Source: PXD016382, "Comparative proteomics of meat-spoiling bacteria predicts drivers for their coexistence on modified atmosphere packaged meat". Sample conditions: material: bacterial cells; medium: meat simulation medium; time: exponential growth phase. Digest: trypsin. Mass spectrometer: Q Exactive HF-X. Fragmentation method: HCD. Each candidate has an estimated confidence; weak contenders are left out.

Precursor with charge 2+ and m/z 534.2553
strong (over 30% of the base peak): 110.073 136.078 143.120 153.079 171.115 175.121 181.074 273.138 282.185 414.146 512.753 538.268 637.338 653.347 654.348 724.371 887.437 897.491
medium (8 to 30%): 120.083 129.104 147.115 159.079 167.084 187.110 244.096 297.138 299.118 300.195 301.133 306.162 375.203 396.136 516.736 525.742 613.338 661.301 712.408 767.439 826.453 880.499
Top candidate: (+43.01)-HYSVYAER
Confidence in the match: 90%
Formula: C47H66N14O15
Precursor mass error: +12.0 ppm
Precursor neutral mass: 1066.496 Da
Residues the ladder does not order: A6-E7
Labelled peaks:
  110.073 imm(H)
  136.078 imm(Y)
  153.079 a1+
  175.121 y1+
  181.074 b1+
  187.110 internal SV
  375.203 y3+
  525.742 precursor-NH3++
  538.268 y4+
  637.338 y5+
  724.371 y6+
  887.437 y7+